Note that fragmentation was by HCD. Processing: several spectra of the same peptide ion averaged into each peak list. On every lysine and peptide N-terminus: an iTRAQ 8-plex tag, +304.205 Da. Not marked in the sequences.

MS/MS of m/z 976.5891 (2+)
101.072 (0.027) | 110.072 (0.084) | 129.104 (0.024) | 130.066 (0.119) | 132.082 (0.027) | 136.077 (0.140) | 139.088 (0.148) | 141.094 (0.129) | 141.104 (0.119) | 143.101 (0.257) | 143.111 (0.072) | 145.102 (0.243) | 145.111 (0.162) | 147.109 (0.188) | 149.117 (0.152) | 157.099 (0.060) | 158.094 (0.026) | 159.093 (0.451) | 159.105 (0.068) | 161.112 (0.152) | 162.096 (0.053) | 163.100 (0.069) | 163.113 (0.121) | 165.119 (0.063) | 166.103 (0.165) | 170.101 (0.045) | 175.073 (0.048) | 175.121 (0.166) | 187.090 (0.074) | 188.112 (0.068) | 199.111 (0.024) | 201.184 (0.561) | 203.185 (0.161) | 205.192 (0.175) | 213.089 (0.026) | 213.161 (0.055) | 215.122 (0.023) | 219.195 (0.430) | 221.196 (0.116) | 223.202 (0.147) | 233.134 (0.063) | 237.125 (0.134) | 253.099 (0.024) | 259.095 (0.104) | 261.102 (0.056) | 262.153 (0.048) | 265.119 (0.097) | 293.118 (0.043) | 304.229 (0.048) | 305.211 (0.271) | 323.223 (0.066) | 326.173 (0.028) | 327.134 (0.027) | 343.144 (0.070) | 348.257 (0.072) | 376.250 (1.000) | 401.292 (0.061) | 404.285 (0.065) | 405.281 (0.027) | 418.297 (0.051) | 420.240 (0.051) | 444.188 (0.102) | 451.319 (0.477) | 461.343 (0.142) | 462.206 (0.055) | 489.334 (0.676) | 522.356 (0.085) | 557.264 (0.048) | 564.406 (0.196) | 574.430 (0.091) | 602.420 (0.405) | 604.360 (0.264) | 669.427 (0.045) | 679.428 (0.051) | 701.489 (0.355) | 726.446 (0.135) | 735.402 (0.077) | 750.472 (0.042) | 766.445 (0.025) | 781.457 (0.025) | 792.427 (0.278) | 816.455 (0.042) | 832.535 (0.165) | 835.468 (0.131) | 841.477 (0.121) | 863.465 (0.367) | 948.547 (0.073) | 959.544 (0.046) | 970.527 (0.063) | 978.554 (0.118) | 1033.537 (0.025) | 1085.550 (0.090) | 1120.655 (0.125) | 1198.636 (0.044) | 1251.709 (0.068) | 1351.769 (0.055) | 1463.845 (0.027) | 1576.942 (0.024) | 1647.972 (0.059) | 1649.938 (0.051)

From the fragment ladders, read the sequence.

A precursor at m/z 976.5891 with charge 2+ means a neutral mass of 1951.164 Da.

We read the y series from the C-terminus, starting from water plus a proton (19.018):
y1 451.319: +432.301 = K(+304.21)
y2 564.406: +113.087 = L/I
y3 679.428: +115.022 = D
y4 750.472: +71.044 = A
y(n) 1120.655: +370.183 = a gap, left open
y(n) 1251.709: +131.054 = M
y(n) 1463.845: +212.136 = possibly L/I + V (order not shown)
y(n) 1576.942: +113.097 = L/I
Between the last y ion and the whole peptide (MH+): 375.23 = A with the terminal +304.21

Start at 1.007 (a proton) and follow the b series from the N-terminus:
b1 376.250: +375.243 = A with the terminal +304.21
b2 489.334: +113.084 = L/I
b3 602.420: +113.086 = L/I
b4 701.489: +99.069 = V
b5 832.535: +131.046 = M

Combined: ALLVM{370.183}ADLK. These steps give only the mass of each gap. Read L as L or I.

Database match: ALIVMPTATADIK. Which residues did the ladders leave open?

PTAT weighs 370.185, for the gap of 370.183.
Its calculated mass is 1951.164 Da, and the precursor gives 1951.164.

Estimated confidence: near certain
Fragment ions: 305.211 (whole tag) | 348.257 (a1+) | 376.250 (b1+) | 451.319 (y1+) | 461.343 (a2+) | 489.334 (b2+) | 557.264 (internal-PTATAD) | 564.406 (y2+) | 574.430 (a3+) | 602.420 (b3+) | 679.428 (y3+) | 701.489 (b4+) | 750.472 (y4+) | 832.535 (b5+) | 1120.655 (y8+) | 1251.709 (y9+) | 1463.845 (y11+) | 1576.942 (y12+)